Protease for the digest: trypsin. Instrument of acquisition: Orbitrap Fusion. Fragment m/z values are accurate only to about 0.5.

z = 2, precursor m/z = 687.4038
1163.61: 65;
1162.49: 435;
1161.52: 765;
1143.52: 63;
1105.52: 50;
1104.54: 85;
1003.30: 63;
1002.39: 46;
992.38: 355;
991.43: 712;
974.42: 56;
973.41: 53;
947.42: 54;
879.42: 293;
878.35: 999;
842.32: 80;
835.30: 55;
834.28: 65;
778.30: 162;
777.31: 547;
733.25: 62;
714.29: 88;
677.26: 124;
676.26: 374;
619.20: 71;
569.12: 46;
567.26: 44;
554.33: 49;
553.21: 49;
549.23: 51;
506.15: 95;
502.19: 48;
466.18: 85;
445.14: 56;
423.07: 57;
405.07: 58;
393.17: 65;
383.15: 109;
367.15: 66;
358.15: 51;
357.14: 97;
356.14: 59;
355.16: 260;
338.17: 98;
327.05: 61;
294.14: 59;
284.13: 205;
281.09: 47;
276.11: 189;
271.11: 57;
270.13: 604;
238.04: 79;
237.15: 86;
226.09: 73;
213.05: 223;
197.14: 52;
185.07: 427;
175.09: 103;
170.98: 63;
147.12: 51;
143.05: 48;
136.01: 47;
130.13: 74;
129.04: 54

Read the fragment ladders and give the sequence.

Charge 2+ and m/z 687.4038 put the neutral mass of the precursor at 1372.793 Da.

Starting from water plus a proton (19.018), the y series reads from the C-terminus:
y1 175.09: +156.07 = R
y2 276.11: +101.02 = T
y3 405.07: +128.96 = E
y4 506.15: +101.08 = T
y5 619.20: +113.05 = L/I
y6 676.26: +57.06 = G
y7 777.31: +101.05 = T
y8 878.35: +101.04 = T
y9 991.43: +113.08 = L/I
y10 1104.54: +113.11 = L/I
y11 1161.52: +56.98 = G
MH+ exceeds the last y ion by 212.28, corresponding to a gap, perhaps D + P, or L/I + V

Beginning at a proton (1.007), read the b ions from the N-terminus:
b2 213.05: +212.04 = a gap, perhaps D + P, or L/I + V
b3 270.13: +57.08 = G
b4 383.15: +113.02 = L/I

The steps fix {212.04}GLLTTGLTETR, where a mass stands for residues that they leave open. L is written for L/I.

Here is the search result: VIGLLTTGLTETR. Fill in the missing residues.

212.04 Da is VI, whose residues add up to 212.152.
The whole peptide comes to 1372.793 Da, against 1372.793 measured.

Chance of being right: 99%
Assigned peaks: 175.09 = y1 | 185.07 = a2 | 213.05 = b2 | 270.13 = b3 | 276.11 = y2 | 355.16 = a4 | 383.15 = b4 | 405.07 = y3 | 506.15 = y4 | 619.20 = y5 | 676.26 = y6 | 677.26 = y6 isotope | 777.31 = y7 | 778.30 = y7 isotope | 878.35 = y8 | 879.42 = y8 isotope | 973.41 = y9-H2O | 974.42 = y9-NH3 | 991.43 = y9 | 992.38 = y9 isotope | 1104.54 = y10 | 1105.52 = y10 isotope | 1143.52 = y11-H2O | 1161.52 = y11 | 1162.49 = y11 isotope